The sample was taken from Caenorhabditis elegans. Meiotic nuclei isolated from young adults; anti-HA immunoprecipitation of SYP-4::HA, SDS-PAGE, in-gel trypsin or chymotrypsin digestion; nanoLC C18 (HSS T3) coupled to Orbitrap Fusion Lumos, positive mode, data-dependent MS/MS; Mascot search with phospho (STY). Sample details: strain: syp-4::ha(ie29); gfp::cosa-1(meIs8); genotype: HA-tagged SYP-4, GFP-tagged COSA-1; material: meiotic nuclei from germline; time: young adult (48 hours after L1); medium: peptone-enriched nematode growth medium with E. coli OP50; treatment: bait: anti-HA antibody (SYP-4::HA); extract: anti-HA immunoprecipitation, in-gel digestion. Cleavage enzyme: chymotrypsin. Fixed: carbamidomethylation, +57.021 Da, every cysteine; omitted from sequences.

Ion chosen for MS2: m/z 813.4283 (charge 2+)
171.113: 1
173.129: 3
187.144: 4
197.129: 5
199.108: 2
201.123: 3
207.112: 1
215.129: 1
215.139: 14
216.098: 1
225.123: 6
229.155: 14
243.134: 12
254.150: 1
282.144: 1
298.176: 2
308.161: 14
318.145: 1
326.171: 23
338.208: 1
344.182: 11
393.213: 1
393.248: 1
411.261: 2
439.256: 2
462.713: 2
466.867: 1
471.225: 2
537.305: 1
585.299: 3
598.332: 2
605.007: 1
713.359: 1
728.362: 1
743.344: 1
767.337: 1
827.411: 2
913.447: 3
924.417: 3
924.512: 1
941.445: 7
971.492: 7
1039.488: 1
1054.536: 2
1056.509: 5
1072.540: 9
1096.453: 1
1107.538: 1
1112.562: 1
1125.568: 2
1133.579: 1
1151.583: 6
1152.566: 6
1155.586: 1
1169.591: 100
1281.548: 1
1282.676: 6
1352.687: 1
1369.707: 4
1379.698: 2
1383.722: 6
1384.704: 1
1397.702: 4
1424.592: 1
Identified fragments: 229.155 y2 +PL, 728.362 y6, 971.492 y9 +GSV, 1072.540 y10 +T, 1169.591 y11 +P, 585.299 y11++, 1282.676 y12 +L, 1383.722 y13 +T, 243.134 b2 +EI, 344.182 b3 +T, 1397.702 b13, 1054.536 y10-H2O, 1152.566 y11-NH3, 225.123 b2-H2O, 326.171 b3-H2O, 439.256 b4-H2O, 1379.698 b13-H2O, 215.139 a2, 1369.707 a13, 171.113 PT-CO internal, 199.108 PT internal, 598.332 PTGSVR internal
Assignment: EITLPTGSVRDNNPL
Probability correct: 0.99
Other candidates: none
Modified residues: none | Chemical formula: C69H116N20O25 | Mass error: -0.0 ppm | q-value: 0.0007 | Source protein: Ribosomal L1 domain-containing protein (CELE_F53F4.11, Q20720) | Specificity: one end was not made by the enzyme